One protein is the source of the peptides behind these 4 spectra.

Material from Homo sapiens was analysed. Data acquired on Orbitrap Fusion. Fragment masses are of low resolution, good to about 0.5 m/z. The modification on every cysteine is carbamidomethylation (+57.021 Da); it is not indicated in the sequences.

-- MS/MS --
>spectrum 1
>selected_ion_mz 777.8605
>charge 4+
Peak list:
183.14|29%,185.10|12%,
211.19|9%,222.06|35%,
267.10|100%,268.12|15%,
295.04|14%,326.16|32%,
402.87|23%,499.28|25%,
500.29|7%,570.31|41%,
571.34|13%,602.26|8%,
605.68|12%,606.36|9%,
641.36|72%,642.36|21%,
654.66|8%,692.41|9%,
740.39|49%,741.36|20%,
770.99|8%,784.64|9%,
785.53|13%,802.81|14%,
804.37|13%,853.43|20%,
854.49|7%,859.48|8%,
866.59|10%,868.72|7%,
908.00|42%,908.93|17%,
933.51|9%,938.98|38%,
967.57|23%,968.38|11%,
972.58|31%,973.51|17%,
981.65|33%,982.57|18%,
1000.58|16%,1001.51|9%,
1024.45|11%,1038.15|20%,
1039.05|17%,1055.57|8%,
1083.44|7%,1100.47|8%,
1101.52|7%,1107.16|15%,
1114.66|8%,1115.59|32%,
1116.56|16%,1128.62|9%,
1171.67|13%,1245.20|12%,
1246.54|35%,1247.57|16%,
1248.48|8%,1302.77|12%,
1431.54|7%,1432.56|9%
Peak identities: 185.10 -> y1, 267.10 -> a2, 295.04 -> b2, 499.28 -> y4, 500.29 -> y4 M+1, 570.31 -> y5, 571.34 -> y5 M+1, 602.26 -> b5-18, 641.36 -> y6, 642.36 -> y6 M+1, 654.66 -> y17^3+, 692.41 -> y12^2+, 740.39 -> y7, 741.36 -> y7 M+1, 853.43 -> y8, 866.59 -> y15^2+, 868.72 -> y22^3+, 938.98 -> y24^3+, 972.58 -> y17-18^2+, 981.65 -> y17^2+, 1000.58 -> y9, 1001.51 -> y9 M+1, 1107.16 -> y19^2+, 1115.59 -> y10, 1116.56 -> y10 M+1, 1128.62 -> b18^2+, 1171.67 -> y20^2+, 1245.20 -> y21^2+, 1246.54 -> y11, 1247.57 -> y11 M+1, 1302.77 -> y22^2+
Match: MYPIDFEK[+8.0142]DDDSNFHMDFIVAASNLR[+10.0083]
Match probability: 99%
Runners-up: none found

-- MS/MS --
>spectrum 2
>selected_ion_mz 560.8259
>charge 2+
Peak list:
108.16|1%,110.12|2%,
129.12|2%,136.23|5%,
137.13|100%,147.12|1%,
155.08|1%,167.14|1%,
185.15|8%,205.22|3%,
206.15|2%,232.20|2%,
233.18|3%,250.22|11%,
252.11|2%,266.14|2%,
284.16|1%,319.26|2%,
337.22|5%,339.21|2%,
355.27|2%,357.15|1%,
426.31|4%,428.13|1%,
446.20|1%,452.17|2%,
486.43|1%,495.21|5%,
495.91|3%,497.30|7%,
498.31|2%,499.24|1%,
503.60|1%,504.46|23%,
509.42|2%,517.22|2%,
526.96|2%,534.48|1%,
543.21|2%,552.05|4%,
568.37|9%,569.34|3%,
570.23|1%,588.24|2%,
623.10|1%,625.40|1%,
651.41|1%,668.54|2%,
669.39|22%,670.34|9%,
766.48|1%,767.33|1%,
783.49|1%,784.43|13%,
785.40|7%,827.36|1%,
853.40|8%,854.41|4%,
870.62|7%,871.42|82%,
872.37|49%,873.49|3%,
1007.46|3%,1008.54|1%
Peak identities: 185.15 -> y1, 232.20 -> b2-18, 233.18 -> b2-17, 250.22 -> b2, 355.27 -> y3, 426.31 -> y4, 497.30 -> y5, 498.31 -> y5 M+1, 504.46 -> y10^2+, 552.05 -> prec-18^2+, 568.37 -> y6, 569.34 -> y6 M+1, 669.39 -> y7, 670.34 -> y7 M+1, 784.43 -> y8, 785.40 -> y8 M+1, 853.40 -> y9-18, 871.42 -> y9, 872.37 -> y9 M+1, 1007.46 -> y10, 1008.54 -> y10 M+1
Match: LK[+8.0142]SDTAAAAVR[+10.0083]
Match probability: 99%
Runners-up: none found

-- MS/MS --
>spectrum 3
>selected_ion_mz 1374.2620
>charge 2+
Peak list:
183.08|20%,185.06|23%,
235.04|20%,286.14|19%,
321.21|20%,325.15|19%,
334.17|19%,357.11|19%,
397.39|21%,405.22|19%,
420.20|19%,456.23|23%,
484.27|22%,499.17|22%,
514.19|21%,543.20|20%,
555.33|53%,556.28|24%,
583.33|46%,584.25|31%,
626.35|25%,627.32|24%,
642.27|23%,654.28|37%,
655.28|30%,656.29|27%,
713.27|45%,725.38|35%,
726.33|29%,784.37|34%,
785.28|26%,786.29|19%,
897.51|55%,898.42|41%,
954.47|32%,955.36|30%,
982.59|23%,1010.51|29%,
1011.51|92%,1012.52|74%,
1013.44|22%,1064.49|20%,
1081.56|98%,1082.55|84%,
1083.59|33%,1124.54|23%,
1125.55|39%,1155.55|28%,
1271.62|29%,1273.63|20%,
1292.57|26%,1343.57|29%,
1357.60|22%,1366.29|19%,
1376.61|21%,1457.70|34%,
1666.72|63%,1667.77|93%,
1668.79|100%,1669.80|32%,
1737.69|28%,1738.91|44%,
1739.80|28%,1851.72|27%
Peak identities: 286.14 -> y2, 321.21 -> b3, 456.23 -> a4, 484.27 -> b4, 514.19 -> y4, 555.33 -> a5, 583.33 -> b5, 626.35 -> a6, 642.27 -> y5, 654.28 -> b6, 713.27 -> y6, 725.38 -> b7, 784.37 -> y7, 897.51 -> y8 or b9, 954.47 -> y9, 982.59 -> a10 or b20^2+, 1010.51 -> b10, 1011.51 -> y10, 1012.52 -> y10 M+1, 1064.49 -> b11-17, 1081.56 -> b11, 1082.55 -> b11 M+1, 1124.54 -> y11, 1271.62 -> y12, 1273.63 -> b13-18, 1666.72 -> y16
Match: K[+8.0142]LAYVAAGDLAPINAFIGGLAAQEVMK[+8.0142]
Match probability: 99%
Runners-up: none found

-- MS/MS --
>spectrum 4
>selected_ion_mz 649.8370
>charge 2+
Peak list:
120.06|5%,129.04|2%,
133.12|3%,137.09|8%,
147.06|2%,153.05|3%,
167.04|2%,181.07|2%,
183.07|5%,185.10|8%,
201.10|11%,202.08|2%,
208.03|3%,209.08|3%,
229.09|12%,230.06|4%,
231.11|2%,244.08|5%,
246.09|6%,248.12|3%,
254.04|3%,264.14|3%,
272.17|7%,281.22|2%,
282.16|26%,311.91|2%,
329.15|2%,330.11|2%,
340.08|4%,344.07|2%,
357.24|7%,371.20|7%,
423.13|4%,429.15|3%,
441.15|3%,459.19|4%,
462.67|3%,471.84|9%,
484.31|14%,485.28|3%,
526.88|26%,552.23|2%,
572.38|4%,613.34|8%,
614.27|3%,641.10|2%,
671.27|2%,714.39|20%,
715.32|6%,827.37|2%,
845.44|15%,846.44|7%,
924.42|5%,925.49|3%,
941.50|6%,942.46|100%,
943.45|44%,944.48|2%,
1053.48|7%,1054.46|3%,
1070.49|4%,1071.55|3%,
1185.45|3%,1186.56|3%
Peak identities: 167.04 -> y1-18, 185.10 -> y1, 201.10 -> a2, 229.09 -> b2, 254.04 -> y2-18, 272.17 -> y2, 329.15 -> a3, 340.08 -> b3-17, 357.24 -> b3, 371.20 -> y3, 471.84 -> y8^2+, 484.31 -> y4, 485.28 -> y4 M+1, 526.88 -> y9-18^2+, 613.34 -> y5, 614.27 -> y5 M+1, 714.39 -> y6, 715.32 -> y6 M+1, 827.37 -> y7-18, 845.44 -> y7, 846.44 -> y7 M+1, 924.42 -> y8-18, 942.46 -> y8, 943.45 -> y8 M+1, 1053.48 -> y9-17, 1054.46 -> y9-17 M+1, 1070.49 -> y9, 1071.55 -> y9 M+1
Match: LDQPMTEIVSR[+10.0083]
Match probability: 99%
Runners-up: none found

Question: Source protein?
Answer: Ubiquitin-like modifier-activating enzyme 1 (UBA1, P22314).

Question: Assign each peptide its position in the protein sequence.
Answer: KLAYVAAGDLAPINAFIGGLAAQEVMK (385-411), LKSDTAAAAVR (527-537), MYPIDFEKDDDSNFHMDFIVAASNLR (844-869), LDQPMTEIVSR (1011-1021).

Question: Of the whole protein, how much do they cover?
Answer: 75 of the 1058 residues, or 7%.